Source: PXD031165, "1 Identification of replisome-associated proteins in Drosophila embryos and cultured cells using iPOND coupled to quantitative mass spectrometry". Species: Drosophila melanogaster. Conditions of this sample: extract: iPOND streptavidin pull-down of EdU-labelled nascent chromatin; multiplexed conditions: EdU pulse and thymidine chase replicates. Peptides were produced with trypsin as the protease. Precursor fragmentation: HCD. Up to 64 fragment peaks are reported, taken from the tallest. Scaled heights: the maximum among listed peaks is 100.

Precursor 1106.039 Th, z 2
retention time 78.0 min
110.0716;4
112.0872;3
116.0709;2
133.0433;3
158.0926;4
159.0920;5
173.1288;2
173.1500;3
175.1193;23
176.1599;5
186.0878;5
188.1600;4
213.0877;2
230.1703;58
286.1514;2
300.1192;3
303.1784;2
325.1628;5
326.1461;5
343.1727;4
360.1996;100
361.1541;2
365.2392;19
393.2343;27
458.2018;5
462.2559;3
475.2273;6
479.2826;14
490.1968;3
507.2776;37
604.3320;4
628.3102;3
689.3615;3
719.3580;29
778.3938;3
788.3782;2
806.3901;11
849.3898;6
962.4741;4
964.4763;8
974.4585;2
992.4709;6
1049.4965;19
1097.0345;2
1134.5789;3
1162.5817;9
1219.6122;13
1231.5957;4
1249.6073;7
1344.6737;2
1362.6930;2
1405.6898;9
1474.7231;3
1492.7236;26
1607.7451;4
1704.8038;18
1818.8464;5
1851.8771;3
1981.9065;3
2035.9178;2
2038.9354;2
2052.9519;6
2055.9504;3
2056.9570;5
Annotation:
175.1193  y1
303.1784  y2
360.1996  y3
475.2273  y4
689.3615  y6
849.3898  y7
962.4741  y8
1219.6122  y11
1405.6898  y12
1492.7236  y13
1607.7451  y14
1704.8038  y15
1818.8464  y16
393.2343  b1
507.2776  b2
604.3320  b3
719.3580  b4
806.3901  b5
992.4709  b6
1049.4965  b7
1162.5817  b8
1249.6073  b9
1362.6930  b10
1851.8771  b14
158.0926  y1-NH3
286.1514  y2-NH3
343.1727  y3-NH3
458.2018  y4-NH3
1474.7231  y13-H2O
788.3782  b5-H2O
974.4585  b6-H2O
1231.5957  b9-H2O
1344.6737  b10-H2O
365.2392  a1
479.2826  a2
778.3938  a5
964.4763  a6
1134.5789  a8
1097.0345  p-H2O^2
186.0878  internal GQ
213.0877  internal PD
300.1192  internal PDS
361.1541  internal SIC[Carbamidomethyl]
490.1968  internal C[Carbamidomethyl]TID
112.0872  immonium R-NH3
133.0433  immonium C(cam)
159.0920  immonium W
230.1703  intact tag
Putative peptide: [TMT6plex]-YNPDSWGLSIC[Carbamidomethyl]TIDGQR
Confidence in the match: 0.99
Bonds covered: 15 of 16; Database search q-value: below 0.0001; Stretches of unproven order: T12-I13